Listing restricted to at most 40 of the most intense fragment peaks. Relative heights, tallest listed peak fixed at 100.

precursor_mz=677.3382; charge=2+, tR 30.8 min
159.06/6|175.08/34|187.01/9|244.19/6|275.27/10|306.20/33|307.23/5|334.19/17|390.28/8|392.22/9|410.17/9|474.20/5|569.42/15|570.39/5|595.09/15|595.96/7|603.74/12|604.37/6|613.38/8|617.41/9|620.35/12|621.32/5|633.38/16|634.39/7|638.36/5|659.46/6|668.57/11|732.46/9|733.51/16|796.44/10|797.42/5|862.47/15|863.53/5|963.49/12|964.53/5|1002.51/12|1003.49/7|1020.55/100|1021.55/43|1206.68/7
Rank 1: FWGTELTEDKK
Chance of being right: 99%
PTMs: none | Elemental formula: C62H92N14O20 | Mass error: +0.5 ppm | Backbone bonds with an ion: 8 of 10 | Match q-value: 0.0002 | Observed mass: 1352.662 Da
Peak annotations:
159.06/6 imm W|175.08/34 n/a|187.01/9 n/a|244.19/6 n/a|275.27/10 y2|306.20/33 a2|307.23/5 n/a|334.19/17 b2|390.28/8 y3|392.22/9 n/a|410.17/9 n/a|474.20/5 b4-H2O|569.42/15 n/a|570.39/5 n/a|595.09/15 n/a|595.96/7 n/a|603.74/12 y10^2|604.37/6 n/a|613.38/8 n/a|617.41/9 n/a|620.35/12 y5|621.32/5 b5|633.38/16 n/a|634.39/7 n/a|638.36/5 n/a|659.46/6 n/a|668.57/11 p-H2O^2|732.46/9 n/a|733.51/16 y6|796.44/10 n/a|797.42/5 n/a|862.47/15 y7|863.53/5 y7+i|963.49/12 y8|964.53/5 n/a|1002.51/12 y9-H2O|1003.49/7 n/a|1020.55/100 y9|1021.55/43 y9+i|1206.68/7 y10

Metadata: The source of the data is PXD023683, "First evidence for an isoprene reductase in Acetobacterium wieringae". The sample: organism: enrichment culture (Acetobacterium wieringae and Comamonas sp.); material: cells; medium: H2/bicarbonate minimal medium; treatment: no isoprene; time: 10 days. Digestion: trypsin. Fragmentation was carried out by HCD, with Orbitrap Fusion Lumos as the instrument. Fragment masses are of low resolution, good to about 0.5 m/z.